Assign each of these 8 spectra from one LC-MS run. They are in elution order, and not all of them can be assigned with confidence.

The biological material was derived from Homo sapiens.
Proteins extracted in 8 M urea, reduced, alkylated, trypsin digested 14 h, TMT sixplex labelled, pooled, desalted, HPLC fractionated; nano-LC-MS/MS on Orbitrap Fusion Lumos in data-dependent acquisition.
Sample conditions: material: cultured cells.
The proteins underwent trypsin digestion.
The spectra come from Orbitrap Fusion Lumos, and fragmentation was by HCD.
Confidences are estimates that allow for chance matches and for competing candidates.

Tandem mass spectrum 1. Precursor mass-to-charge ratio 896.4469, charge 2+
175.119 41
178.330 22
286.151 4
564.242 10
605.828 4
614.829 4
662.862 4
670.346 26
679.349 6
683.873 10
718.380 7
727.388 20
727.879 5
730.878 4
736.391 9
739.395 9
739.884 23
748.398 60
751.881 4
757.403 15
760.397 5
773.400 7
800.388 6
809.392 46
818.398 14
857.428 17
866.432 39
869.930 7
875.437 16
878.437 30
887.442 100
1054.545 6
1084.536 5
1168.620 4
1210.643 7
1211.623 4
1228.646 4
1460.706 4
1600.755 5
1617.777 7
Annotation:
ion	m/z
y1	175.119
y11	1228.646
y11++	614.829
y13++	757.403
b4	564.242
b13++	751.881
b14	1617.777
b14++	809.392
y11-H2O	1210.643
y11-NH3	1211.623
y11-H2O++	605.828
y12-H2O++	683.873
y13-H2O++	748.398
b14-NH3	1600.755
b14-H2O++	800.388
parent-H2O++	887.442
int ER	286.151
Likeliest peptide: YDERPGPSPLPHRDR
Match confidence: 60%

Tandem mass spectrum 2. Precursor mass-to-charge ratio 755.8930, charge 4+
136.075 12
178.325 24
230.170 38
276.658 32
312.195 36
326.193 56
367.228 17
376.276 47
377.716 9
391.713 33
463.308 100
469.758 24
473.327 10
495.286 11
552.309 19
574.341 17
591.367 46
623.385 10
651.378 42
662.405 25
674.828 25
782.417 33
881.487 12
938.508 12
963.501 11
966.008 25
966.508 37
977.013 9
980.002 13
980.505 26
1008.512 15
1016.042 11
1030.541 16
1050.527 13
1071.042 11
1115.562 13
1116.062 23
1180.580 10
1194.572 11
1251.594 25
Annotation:
ion	m/z
y1	376.276
y2	463.308
y3	591.367
y4	662.405
y7	963.501
b1	367.228
b2	495.286
b3	552.309
b3++	276.658
b4	651.378
b4++	326.193
b5	782.417
b5++	391.713
b6	881.487
b7	938.508
b7++	469.758
b14++	980.002
b17++	1115.562
y3-NH3	574.341
a4	623.385
Y immonium	136.075
cleaved tag	230.170
b14++ M+1	980.505
b17++ M+1	1116.062
Likeliest peptide: (+229.16)-HQGVMVGMGQK(+229.16)D(-18.01)SYVGDEAQSK(+229.16)
Match confidence: 55%
Not ruled out: (+229.16)-HQGVMVGMGQK(+229.16)DS(-18.01)YVGDEAQSK(+229.16), 25%

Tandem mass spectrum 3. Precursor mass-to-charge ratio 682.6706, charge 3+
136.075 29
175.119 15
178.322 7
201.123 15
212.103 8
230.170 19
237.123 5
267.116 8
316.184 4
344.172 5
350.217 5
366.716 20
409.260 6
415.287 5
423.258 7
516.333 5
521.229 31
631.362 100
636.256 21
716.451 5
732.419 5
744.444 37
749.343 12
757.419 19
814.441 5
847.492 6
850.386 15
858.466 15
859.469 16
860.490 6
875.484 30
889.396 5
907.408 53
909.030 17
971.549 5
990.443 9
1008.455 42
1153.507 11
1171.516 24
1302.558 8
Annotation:
ion	m/z
y1	175.119
y3	521.229
y4	636.256
y5	749.343
y6	850.386
y7	907.408
y8	1008.455
y9	1171.516
y10	1302.558
b2	415.287
b3	516.333
b4	631.362
b4++	316.184
b5	744.444
b6	875.484
y2-NH3	344.172
y7-H2O	889.396
y8-H2O	990.443
y9-H2O	1153.507
b6-NH3	858.466
a5	716.451
a6	847.492
Y immonium	136.075
cleaved tag	230.170
b6-NH3 M+1	859.469
Likeliest peptide: K(+229.16)GTDIMYTGTLDC(+57.02)WR
Match confidence: 95%
Not ruled out: (+229.16)-KGTDIMYTGTLDC(+57.02)WR, 5%
Molecular formula: C86[13C]4H141N22[15N]O27S2; Bonds covered: 12 of 14; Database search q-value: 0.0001

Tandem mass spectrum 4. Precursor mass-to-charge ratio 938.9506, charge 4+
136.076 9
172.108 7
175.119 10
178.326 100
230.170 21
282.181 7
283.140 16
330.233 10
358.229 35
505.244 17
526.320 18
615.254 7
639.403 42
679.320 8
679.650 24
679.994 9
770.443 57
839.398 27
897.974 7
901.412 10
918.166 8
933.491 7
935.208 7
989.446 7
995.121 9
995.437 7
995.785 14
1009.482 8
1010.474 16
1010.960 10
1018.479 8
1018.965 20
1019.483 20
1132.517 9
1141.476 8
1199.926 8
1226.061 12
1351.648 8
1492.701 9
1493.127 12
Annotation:
ion	m/z
y1	175.119
y8	1009.482
y8++	505.244
y15++	1018.479
y15+++	679.320
b1	358.229
b3	526.320
b4	639.403
b5	770.443
a1	330.233
int PAI	282.181
int PGQ	283.140
Y immonium	136.076
cleaved tag	230.170
y15+++ M+1	679.650
Likeliest peptide: (+229.16)-QPAIMPGQSYGLEDGSC(+57.02)SYK(+229.16)DFSESRNNR via the M+1 peak
Match confidence: 90%
Molecular formula: C153[13C]8H249N43[15N]2O54S2; Bonds covered: 7 of 28; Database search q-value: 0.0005

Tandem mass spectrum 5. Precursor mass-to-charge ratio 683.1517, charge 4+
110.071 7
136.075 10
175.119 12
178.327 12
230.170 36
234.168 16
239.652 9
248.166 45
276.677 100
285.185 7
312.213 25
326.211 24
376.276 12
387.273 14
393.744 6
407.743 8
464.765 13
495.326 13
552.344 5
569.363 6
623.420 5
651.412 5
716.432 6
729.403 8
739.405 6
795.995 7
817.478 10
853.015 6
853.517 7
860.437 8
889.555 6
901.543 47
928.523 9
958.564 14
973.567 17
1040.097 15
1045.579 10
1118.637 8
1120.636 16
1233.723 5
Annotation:
ion	m/z
y1	175.119
y3	387.273
y6	716.432
y7	817.478
y9	973.567
y10	1120.636
y11	1233.723
y12++	795.995
y13++	853.015
y14++	901.543
y15++	958.564
y16++	1040.097
b2	495.326
b2++	248.166
b3	552.344
b3++	276.677
b4	651.412
b4++	326.211
b5++	407.743
b6	928.523
b6++	464.765
b2-NH3++	239.652
a4	623.420
int PNK(+229.16)	569.363
H immonium	110.071
Y immonium	136.075
cleaved tag	230.170
y13++ M+1	853.517
Likeliest peptide: K(+229.16)HGVYNPNK(+229.16)IFGVTTLDIVR
Match confidence: 98%
Molecular formula: C120[13C]8H207N31[15N]2O32; Bonds covered: 14 of 19; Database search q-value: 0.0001

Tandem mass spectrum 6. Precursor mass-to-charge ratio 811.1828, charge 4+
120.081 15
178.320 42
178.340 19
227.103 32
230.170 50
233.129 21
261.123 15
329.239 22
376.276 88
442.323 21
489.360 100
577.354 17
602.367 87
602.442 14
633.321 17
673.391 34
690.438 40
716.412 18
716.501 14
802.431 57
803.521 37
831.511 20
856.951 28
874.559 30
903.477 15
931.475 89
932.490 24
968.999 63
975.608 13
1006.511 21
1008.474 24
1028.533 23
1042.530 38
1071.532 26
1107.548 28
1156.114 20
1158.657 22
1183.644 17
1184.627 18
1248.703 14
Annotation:
ion	m/z
y1	376.276
y2	489.360
y3	602.442
y5	831.511
y8	1158.657
y15++	1156.114
b1	329.239
b2	442.323
b4	673.391
b5	802.431
b6	931.475
b7	1028.533
b12++	968.999
b13++	1042.530
a6	903.477
int EP	227.103
int PY-CO	233.129
int PY	261.123
int C(+57.02)K(+229.16)D	633.321
F immonium	120.081
cleaved tag	230.170
Likeliest peptide: (+229.16)-VIC(+57.02)AEEPYIC(+57.02)K(+229.16)DFPETNN(+0.98)ILK(+229.16)
Match confidence: 60%
Not ruled out: (+229.16)-VIC(+57.02)AEEPYIC(+57.02)K(+229.16)DFPETN(+0.98)NILK(+229.16), 40%

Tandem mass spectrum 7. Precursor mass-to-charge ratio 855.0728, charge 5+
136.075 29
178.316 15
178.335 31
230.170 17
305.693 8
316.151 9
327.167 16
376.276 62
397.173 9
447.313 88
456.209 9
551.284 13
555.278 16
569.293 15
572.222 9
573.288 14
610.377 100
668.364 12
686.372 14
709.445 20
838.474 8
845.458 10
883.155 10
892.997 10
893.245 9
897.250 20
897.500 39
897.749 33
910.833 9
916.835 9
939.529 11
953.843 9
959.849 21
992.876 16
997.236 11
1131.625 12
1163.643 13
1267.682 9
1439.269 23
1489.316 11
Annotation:
ion	m/z
y1	376.276
y2	447.313
y3	610.377
y3++	305.693
y4	709.445
y6	939.529
y23+++	997.236
y28+++	1163.643
b6	573.288
b7	686.372
b4-H2O	327.167
b6-H2O	555.278
b7-H2O	668.364
int SVE	316.151
int PPSD	397.173
Y immonium	136.075
cleaved tag	230.170
Likeliest peptide: TGVSVEIPPSDSISETVILRGEPEK(+229.16)LGQALTEVYAK(+229.16)
Match confidence: 90%
Molecular formula: C184[13C]8H318N44[15N]2O62; Bonds covered: 9 of 35; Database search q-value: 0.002

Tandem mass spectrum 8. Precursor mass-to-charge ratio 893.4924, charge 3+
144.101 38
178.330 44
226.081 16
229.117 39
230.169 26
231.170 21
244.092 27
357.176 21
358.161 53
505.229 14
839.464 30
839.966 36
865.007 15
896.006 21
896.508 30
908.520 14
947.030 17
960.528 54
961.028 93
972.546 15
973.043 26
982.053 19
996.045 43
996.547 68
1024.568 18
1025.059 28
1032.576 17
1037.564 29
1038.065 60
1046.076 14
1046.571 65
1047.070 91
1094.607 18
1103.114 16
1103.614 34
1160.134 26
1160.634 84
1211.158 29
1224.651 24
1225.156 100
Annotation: none made
Likeliest peptide: none found